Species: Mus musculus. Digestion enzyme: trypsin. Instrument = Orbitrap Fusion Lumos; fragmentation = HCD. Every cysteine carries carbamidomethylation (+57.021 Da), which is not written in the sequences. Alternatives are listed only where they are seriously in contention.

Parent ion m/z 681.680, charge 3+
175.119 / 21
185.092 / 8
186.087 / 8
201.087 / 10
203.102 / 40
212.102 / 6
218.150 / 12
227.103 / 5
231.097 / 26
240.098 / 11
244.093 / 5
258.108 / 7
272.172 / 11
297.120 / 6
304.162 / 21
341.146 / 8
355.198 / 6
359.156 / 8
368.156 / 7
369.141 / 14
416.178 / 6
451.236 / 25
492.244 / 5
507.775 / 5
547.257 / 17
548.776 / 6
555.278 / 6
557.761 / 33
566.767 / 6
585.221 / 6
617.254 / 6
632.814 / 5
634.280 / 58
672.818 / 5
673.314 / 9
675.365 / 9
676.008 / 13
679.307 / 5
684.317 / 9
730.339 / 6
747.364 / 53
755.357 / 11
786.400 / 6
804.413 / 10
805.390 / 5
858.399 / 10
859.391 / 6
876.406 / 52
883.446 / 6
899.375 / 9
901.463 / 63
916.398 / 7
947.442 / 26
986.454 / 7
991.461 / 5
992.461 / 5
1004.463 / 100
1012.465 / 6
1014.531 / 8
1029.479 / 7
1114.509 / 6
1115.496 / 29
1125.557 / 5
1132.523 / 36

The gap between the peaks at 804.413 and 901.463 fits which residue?
The peaks are 97.050 apart, matching proline (P) with residue mass 97.053.

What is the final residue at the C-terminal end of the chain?
Lysine, K.

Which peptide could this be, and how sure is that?
QDTQEKEGILPEKAEEAK - high

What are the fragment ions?
218.150: y2+ | 244.093: b2+ | 341.146: internal TQE-H2O | 355.198: internal PEK | 359.156: internal TQE | 451.236: y8++ | 507.775: y9++ | 555.278: internal PEKAE | 585.221: b5-NH3+ | 675.365: y6+ | 676.008: parent-NH3+++ | 684.317: internal PEKAEE | 730.339: b6+ | 786.400: y7-H2O+ | 804.413: y7+ | 859.391: b7+ | 883.446: y8-H2O+ | 899.375: b8-NH3+ | 901.463: y8+ | 916.398: b8+ | 1012.465: b9-NH3+ | 1029.479: b9+ | 1125.557: b10-NH3+

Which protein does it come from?
Alpha-endosulfine (Ensa, P60840), residues 19 to 36.

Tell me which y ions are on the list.
y2, y6, y7, y8 and y9.